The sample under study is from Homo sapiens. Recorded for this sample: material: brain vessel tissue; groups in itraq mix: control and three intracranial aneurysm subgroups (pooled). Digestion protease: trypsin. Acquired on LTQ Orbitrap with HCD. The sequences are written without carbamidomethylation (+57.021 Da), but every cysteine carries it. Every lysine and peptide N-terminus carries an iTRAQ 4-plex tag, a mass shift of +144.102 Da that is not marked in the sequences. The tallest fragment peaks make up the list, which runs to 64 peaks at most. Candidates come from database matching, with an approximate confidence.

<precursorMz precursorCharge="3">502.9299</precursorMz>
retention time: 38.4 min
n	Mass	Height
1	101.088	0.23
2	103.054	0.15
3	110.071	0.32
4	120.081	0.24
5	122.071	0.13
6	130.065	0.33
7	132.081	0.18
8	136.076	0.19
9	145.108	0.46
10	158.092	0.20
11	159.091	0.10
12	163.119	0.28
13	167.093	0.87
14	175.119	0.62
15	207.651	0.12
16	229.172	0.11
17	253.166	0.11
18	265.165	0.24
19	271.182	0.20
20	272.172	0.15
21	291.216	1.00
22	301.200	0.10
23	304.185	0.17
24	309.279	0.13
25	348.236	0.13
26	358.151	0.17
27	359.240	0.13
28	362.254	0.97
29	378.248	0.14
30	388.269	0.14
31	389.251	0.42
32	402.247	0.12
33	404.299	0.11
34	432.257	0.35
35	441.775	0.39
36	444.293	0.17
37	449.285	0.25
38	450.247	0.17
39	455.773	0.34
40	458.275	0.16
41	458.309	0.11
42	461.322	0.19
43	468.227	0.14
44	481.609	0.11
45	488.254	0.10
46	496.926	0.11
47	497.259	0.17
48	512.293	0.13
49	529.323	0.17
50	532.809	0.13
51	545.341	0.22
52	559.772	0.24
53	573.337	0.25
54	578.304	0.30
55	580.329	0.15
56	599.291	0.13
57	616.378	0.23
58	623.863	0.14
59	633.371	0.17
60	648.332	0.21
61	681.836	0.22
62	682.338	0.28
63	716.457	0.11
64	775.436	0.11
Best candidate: IRDWGSGSDTLR (strong)
Calculated monoisotopic mass: 1505.7708 Da; Mass error: -2.0 ppm; Share of listed intensity explained: 21%; Backbone bonds with an ion: 5 of 11; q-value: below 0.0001; From protein: Sarcoplasmic/endoplasmic reticulum calcium ATPase 3 (ATP2A3, Q93084); Residues: 549-560; Species: Homo sapiens; Neutral mass: 1505.768 Da; Order taken from the database: I1-R2, W4-S6, G7-D9, T10-L11
Annotation: intact tag at 145.108 | y(1)-NH3 at 158.092 | imm(W) at 159.091 | y(1) at 175.119 | b(2)^2+ at 207.651 | b(3)^2+ at 265.165 | y(3) at 389.251 | parent-H2O^3+ at 496.926 | parent-NH3^3+ at 497.259 | b(3)-NH3 at 512.293 | b(3) at 529.323 | b(9)^2+ at 559.772 | y(6) at 648.332